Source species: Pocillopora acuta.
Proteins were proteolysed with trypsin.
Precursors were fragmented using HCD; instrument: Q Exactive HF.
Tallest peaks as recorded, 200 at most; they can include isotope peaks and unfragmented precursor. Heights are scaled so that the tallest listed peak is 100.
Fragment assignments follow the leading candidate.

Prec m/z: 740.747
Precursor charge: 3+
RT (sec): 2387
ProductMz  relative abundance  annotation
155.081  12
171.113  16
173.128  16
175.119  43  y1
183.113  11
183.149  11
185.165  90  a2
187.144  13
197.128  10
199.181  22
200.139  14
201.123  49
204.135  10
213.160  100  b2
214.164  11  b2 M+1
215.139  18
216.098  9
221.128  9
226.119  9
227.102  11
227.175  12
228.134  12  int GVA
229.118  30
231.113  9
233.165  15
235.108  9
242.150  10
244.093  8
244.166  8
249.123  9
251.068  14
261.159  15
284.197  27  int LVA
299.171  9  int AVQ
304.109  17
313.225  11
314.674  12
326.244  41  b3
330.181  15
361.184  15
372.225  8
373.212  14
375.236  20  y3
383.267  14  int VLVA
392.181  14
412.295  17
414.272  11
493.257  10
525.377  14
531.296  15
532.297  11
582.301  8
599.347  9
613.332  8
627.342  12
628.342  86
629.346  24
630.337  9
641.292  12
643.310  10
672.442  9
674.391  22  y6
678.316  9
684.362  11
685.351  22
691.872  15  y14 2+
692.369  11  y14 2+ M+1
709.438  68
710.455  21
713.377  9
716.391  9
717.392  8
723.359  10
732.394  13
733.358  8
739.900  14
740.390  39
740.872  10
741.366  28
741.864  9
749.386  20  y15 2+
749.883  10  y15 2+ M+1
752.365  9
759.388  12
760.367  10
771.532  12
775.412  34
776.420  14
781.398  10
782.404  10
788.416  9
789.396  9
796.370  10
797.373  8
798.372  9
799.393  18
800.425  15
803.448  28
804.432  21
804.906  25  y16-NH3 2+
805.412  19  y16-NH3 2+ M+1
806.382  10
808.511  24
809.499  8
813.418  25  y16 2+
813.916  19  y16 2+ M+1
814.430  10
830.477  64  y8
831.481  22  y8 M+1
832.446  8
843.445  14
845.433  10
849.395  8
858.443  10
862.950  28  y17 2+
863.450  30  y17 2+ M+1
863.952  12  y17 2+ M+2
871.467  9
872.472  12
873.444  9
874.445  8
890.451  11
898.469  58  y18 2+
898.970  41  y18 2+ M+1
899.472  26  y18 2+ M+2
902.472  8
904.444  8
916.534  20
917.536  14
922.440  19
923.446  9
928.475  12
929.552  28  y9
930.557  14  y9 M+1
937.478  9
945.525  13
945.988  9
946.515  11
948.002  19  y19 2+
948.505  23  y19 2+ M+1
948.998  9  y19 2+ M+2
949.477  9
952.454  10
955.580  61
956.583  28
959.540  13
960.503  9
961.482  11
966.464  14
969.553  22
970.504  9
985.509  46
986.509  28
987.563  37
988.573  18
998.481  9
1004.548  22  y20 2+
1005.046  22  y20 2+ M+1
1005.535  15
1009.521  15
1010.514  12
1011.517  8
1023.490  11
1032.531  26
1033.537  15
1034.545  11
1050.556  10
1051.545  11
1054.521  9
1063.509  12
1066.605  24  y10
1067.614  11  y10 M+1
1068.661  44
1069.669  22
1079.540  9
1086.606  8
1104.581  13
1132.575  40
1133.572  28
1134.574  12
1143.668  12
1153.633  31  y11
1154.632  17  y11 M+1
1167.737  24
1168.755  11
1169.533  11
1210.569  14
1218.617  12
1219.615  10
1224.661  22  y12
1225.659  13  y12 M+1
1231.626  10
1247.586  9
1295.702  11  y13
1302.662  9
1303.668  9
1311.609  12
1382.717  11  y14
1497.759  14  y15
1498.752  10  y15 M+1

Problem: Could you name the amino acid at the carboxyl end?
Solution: Arginine, symbol R.

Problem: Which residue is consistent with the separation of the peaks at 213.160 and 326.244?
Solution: The gap equals 113.084 and corresponds to leucine or isoleucine (L/I), which has a residue mass of 113.084.

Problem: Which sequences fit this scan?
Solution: IVLVAVQDSAASHVGVALDSLR (0.99)
Another precursor seems to contribute: KAIVIFVPVPQIR (2+), giving b2 200.139, b3 313.225, b4 412.295, b5 525.377, b6 672.442, y6 709.438, y9 1068.661